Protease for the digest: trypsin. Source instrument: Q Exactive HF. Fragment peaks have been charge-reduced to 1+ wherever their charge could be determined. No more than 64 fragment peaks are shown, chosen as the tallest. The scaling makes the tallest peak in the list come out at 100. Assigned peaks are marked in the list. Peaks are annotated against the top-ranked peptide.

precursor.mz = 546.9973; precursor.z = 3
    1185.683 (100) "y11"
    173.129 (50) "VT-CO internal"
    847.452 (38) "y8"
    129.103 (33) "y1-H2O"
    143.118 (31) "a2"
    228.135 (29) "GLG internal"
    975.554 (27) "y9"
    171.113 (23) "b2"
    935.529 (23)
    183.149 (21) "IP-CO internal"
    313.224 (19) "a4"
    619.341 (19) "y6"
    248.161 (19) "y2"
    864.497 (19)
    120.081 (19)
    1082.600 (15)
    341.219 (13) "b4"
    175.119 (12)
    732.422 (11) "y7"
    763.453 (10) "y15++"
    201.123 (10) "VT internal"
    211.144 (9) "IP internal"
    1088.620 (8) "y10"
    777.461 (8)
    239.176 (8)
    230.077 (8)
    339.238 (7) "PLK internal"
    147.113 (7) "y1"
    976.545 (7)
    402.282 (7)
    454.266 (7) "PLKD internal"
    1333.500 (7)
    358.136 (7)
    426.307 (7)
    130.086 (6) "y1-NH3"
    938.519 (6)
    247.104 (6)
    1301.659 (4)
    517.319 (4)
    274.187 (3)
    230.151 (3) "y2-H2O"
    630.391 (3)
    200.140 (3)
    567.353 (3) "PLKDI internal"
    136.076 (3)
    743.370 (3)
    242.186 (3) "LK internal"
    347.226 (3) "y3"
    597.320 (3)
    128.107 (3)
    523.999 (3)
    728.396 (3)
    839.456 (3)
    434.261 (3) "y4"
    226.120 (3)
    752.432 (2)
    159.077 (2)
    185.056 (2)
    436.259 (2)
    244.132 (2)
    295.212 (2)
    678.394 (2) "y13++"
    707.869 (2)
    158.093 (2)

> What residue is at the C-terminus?
The residue is lysine (K).

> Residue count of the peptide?
Its length is 16 residues.

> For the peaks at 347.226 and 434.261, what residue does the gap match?
Gap: 87.035 | Match: serine (S) | Residue mass: 87.032

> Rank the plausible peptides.
LGLGIPLKDIANSVTK (0.99)

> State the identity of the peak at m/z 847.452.
m/z 847.452 is assigned as y8, that is, the last 8 residues (DIANSVTK), charge 1+.

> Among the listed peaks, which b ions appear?
b2 and b4.

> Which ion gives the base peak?
m/z 1185.683: y11, the last 11 residues (PLKDIANSVTK), charge 1+.